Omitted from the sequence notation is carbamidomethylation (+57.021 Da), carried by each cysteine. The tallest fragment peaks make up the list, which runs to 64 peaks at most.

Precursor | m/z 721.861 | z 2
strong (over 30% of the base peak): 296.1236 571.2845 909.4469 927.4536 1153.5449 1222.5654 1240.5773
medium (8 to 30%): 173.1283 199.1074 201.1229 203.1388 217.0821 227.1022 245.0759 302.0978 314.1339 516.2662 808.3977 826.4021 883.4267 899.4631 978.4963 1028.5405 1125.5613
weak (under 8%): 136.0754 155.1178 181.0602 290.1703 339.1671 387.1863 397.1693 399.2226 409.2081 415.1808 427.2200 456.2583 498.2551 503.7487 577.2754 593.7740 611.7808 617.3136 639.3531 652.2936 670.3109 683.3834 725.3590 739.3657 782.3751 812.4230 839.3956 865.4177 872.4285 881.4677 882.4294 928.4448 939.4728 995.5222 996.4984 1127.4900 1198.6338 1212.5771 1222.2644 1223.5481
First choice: DEGIRPGTTPESLA, secure
Mods: none; Chemical formula: C60H99N17O24; Explained intensity: 84%; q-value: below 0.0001; Protein match: 3-ketoacyl-CoA thiolase (SMACR_07268, A0A8S8ZS70); Residues: 237-250; Organism: Sordaria macrospora; Precursor neutral mass: 1441.707 Da
Labelled peaks:
- internal-SL-CO, 173.1283
- internal-TP, 199.1074
- internal-SL, 201.1229
- y2, 203.1388
- a2, 217.0821
- internal-PE, 227.1022
- b2, 245.0759
- y3, 290.1703
- internal-PES-H2O, 296.1236
- b3, 302.0978
- internal-PES, 314.1339
- a4, 387.1863
- b4-H2O, 397.1693
- b4, 415.1808
- internal-PESL, 427.2200
- internal-EGIR, 456.2583
- y5-H2O, 498.2551
- b10-H2O^2, 503.7487
- y5, 516.2662
- b5, 571.2845
- b11^2, 577.2754
- b12-H2O^2, 611.7808
- y6, 617.3136
- b7, 725.3590
- b8-H2O, 808.3977
- b8, 826.4021
- y9, 872.4285
- b9-H2O, 909.4469
- b9, 927.4536
- y10, 1028.5405
- b11, 1153.5449
- y12, 1198.6338
- a12, 1212.5771
- b12-H2O, 1222.5654
- b12-NH3, 1223.5481
- b12, 1240.5773

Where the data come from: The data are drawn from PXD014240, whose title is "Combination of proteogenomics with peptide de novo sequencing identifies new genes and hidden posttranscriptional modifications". Species: Sordaria macrospora. Sample conditions: strain: R19027 (wild type); genotype: wild type; genome: PRJNA391581; material: mycelium; time: 7 days; medium: BMM liquid medium; method: trypsin digestion, pH 8. Peptides were generated by digestion with trypsin.